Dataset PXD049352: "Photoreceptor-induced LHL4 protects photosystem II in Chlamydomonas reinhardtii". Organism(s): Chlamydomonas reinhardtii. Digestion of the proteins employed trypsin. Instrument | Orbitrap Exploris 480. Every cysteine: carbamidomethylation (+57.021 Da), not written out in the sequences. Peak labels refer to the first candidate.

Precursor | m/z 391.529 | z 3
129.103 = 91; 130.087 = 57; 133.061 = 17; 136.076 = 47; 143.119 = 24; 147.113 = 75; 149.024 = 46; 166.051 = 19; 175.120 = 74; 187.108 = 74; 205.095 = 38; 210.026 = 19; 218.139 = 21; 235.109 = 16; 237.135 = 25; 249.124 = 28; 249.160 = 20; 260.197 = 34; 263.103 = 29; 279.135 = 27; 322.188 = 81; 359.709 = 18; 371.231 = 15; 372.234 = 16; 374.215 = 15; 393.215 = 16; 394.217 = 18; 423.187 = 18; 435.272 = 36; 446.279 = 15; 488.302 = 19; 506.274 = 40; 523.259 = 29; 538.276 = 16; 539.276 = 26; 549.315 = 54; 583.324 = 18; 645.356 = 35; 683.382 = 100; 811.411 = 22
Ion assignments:
- 147.113: y1
- 583.324: y5
- 811.411: y7
- 263.103: b2
- 129.103: y1-18
- 130.087: y1-17
- 235.109: a2
Proposed sequence: FDVNNAEHVK - 90%
Theoretical neutral mass: 1171.5622 Da | Cleavages seen: 4 of 9 | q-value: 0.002 | Species: Chlamydomonas reinhardtii | Residues whose order the peaks leave open: F1-D2, A6-V9